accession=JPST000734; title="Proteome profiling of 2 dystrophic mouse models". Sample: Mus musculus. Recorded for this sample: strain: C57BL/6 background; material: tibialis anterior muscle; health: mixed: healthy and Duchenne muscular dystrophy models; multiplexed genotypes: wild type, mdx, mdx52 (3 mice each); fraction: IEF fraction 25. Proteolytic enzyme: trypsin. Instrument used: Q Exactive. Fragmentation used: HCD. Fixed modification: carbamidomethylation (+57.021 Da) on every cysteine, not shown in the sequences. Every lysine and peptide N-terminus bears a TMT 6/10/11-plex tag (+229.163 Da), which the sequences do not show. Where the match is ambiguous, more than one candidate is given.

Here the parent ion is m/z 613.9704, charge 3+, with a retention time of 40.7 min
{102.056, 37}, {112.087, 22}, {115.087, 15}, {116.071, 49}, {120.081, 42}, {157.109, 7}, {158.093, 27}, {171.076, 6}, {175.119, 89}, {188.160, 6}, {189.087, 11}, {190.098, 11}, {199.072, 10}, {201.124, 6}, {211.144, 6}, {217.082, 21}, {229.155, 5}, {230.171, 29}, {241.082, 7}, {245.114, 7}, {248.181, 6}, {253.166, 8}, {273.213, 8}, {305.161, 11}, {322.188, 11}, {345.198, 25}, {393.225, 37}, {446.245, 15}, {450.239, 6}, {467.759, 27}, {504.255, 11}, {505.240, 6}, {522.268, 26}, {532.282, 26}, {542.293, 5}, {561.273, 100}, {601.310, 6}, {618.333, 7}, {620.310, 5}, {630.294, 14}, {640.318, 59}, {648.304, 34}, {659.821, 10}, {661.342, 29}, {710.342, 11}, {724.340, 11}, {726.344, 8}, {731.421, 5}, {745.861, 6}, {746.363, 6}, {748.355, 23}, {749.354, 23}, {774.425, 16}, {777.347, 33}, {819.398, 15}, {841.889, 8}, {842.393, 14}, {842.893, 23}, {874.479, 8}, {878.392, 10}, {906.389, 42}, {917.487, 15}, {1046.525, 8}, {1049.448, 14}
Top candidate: DTDSEEE[Methyl]IREAFR, probability 90%
Intensity explained: 78% | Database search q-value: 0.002 | Neutral mass: 1838.889 Da | Order not shown by the fragments: I8-R9
Peak labels:
{102.056, 37} [immonium E], {112.087, 22} [immonium R-NH3], {115.087, 15} [unknown], {116.071, 49} [unknown], {120.081, 42} [immonium F], {157.109, 7} [y(1)-H2O+], {158.093, 27} [y(1)-NH3+], {171.076, 6} [unknown], {175.119, 89} [y(1)+], {188.160, 6} [unknown], {189.087, 11} [internal-TD-CO], {190.098, 11} [unknown], {199.072, 10} [internal-TD-H2O], {201.124, 6} [unknown], {211.144, 6} [unknown], {217.082, 21} [internal-TD], {229.155, 5} [unknown], {230.171, 29} [cleaved tag], {241.082, 7} [unknown], {245.114, 7} [unknown], {248.181, 6} [unknown], {253.166, 8} [unknown], {273.213, 8} [unknown], {305.161, 11} [y(2)-NH3+], {322.188, 11} [y(2)+], {345.198, 25} [b(1)+], {393.225, 37} [y(3)+], {446.245, 15} [b(2)+], {450.239, 6} [unknown], {467.759, 27} [y(7)++], {504.255, 11} [y(4)-H2O+], {505.240, 6} [y(4)-NH3+], {522.268, 26} [y(4)+], {532.282, 26} [y(8)++], {542.293, 5} [internal-EE[Methyl]IR], {561.273, 100} [b(3)+], {601.310, 6} [unknown], {618.333, 7} [unknown], {620.310, 5} [a(4)+], {630.294, 14} [b(4)-H2O+], {640.318, 59} [y(10)++], {648.304, 34} [b(4)+], {659.821, 10} [b(9)++], {661.342, 29} [y(5)-NH3+], {710.342, 11} [unknown], {724.340, 11} [b(10)++], {726.344, 8} [unknown], {731.421, 5} [unknown], {745.861, 6} [unknown], {746.363, 6} [unknown], {748.355, 23} [y(12)++], {749.354, 23} [a(5)+], {774.425, 16} [y(6)-NH3+], {777.347, 33} [b(5)+], {819.398, 15} [unknown], {841.889, 8} [unknown], {842.393, 14} [unknown], {842.893, 23} [unknown], {874.479, 8} [unknown], {878.392, 10} [a(6)+], {906.389, 42} [b(6)+], {917.487, 15} [y(7)-NH3+], {1046.525, 8} [y(8)-NH3+], {1049.448, 14} [b(7)+]